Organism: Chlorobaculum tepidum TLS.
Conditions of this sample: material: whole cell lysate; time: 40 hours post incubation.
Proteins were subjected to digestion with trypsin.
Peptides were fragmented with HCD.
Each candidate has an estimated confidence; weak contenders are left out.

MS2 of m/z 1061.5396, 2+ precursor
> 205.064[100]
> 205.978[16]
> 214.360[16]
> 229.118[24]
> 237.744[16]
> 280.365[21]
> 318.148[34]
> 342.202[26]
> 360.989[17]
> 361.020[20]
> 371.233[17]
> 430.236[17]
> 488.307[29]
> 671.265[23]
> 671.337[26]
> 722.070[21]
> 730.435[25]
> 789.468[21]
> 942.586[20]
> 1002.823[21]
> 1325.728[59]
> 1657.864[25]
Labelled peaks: y4 488.307; y6 +EI 730.435; y8 +LV 942.586; y12 1325.728; y16 1657.864; b2 +GM[+15.9949] 205.064; b3 +I 318.148; y3-H2O 371.233; internal DL 229.118; internal LVE 342.202
Interpretation: GM[+15.9949]IFSGTSPNGDLVEIVELK [0.90]
Mods: oxidation on M2
Chemical formula: C93H152N22O32S
Precursor mass error: -0.8 ppm
Intensity explained: 60%
Backbone bonds with an ion: 7 of 19
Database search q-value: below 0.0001
From protein: CTP synthase (pyrG, P59040)
Taxon: Chlorobaculum tepidum
Order taken from the database: G1-M2, S5-S8, P9-D12, L13-V14, E15-I16, V17-K20